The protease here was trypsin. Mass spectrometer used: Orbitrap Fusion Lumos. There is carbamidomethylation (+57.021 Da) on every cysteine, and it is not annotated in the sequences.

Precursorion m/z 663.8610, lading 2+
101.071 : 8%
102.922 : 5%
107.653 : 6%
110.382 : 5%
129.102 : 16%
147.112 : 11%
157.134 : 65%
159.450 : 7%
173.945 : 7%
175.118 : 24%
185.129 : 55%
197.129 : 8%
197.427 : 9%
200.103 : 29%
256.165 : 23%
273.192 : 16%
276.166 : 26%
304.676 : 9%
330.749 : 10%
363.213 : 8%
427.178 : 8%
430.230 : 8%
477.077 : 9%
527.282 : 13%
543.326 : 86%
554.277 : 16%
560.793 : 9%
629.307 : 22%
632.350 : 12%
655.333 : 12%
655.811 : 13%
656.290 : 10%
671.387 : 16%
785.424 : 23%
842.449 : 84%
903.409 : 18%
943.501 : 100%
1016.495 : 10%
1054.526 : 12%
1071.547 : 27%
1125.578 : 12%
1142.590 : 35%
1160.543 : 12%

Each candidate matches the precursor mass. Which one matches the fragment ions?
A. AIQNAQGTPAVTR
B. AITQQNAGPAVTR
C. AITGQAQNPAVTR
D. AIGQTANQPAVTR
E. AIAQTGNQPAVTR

Answer: E

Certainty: near certain
Explained peaks: 943.501 is y9 | 543.326 is y5 | 842.449 is y8 | 157.134 is a2 | 185.129 is b2 | 1142.590 is y11 | 200.103 is int(AQ) | 1071.547 is y10 | 276.166 is y2 | 175.118 is y1 | 785.424 is y7 | 256.165 is b3 | 671.387 is y6 | 527.282 is y10-H2O++ | 1054.526 is y10-NH3 | 1125.578 is y11-NH3 | 101.071 is immonium Q